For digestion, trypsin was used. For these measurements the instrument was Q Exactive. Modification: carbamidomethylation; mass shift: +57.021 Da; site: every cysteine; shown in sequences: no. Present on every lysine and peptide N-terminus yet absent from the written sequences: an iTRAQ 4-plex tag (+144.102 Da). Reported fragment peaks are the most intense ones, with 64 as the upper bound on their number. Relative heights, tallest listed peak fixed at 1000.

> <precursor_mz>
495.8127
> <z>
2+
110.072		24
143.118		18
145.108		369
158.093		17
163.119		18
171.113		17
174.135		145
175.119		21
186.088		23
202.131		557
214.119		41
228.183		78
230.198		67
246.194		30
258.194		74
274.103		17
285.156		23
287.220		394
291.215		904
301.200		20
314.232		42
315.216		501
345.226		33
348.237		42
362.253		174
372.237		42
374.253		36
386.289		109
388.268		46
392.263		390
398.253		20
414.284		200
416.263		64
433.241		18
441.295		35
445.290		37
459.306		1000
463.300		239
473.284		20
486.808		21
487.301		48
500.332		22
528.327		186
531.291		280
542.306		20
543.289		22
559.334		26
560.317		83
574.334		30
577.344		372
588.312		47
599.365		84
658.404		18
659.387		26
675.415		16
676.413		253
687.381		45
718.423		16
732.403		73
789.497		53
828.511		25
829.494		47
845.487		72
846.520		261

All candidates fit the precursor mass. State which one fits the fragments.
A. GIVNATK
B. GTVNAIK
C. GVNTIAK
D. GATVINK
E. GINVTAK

Answer: A

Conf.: firm, 99%
Ion assignments: 145.108: whole tag, 158.093: int NA-CO, 174.135: a1, 186.088: int NA, 202.131: b1, 214.119: int VN, 285.156: int VNA, 287.220: a2, 291.215: y1, 315.216: b2, 374.253: y2-H2O, 386.289: a3, 392.263: y2, 414.284: b3, 445.290: y3-H2O, 463.300: y3, 486.808: precursor-H2O++, 487.301: precursor-NH3++, 500.332: a4, 528.327: b4, 559.334: y4-H2O, 560.317: y4-NH3, 577.344: y4, 599.365: b5, 658.404: y5-H2O, 659.387: y5-NH3, 676.413: y5, 789.497: y6